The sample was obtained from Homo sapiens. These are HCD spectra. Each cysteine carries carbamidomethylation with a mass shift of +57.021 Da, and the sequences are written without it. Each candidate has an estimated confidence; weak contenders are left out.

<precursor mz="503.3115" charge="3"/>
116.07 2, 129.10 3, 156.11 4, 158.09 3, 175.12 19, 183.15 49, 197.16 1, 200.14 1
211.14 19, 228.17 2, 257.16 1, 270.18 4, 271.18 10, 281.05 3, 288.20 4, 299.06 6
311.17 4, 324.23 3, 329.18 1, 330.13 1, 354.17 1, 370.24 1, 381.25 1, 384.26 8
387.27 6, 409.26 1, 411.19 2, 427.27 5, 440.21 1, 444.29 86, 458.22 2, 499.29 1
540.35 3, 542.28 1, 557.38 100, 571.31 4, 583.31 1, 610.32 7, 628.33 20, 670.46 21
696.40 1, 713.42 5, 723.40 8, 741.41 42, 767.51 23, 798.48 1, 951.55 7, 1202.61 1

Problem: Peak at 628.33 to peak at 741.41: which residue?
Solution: Gap of 113.08 observed, consistent with residue mass 113.08 for leucine or isoleucine (L/I).

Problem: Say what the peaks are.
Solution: y1-NH3 at 158.09; y1 at 175.12; LP-CO internal at 183.15; b2 at 200.14; LP internal at 211.14; LGV internal at 270.18; y2-NH3 at 271.18; y2 at 288.20; b3-H2O at 311.17; LPI internal at 324.23; b3 at 329.18; AEE internal at 330.13; y3-NH3 at 370.24; LGLP internal at 381.25; y7 2+ at 384.26; y3 at 387.27; y4-NH3 at 427.27; b4-H2O at 440.21; y4 at 444.29; b4 at 458.22; y5-NH3 at 540.35; y5 at 557.38; b5 at 571.31; b6-H2O at 610.32; b6 at 628.33; y6 at 670.46; a7 at 713.42; b7-H2O at 723.40; b7 at 741.41; y7 at 767.51; b9 at 951.55

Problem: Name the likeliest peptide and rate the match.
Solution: KAEELGLPILGVLR - 0.99

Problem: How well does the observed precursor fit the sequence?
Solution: The error is -0.5 ppm, given a calculated m/z of 503.3117.

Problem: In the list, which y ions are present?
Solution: y1, y2, y3, y4, y5, y6 and y7.

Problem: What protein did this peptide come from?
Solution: 3-ketoacyl-CoA thiolase, peroxisomal (ACAA1, P09110), residues 292 to 305.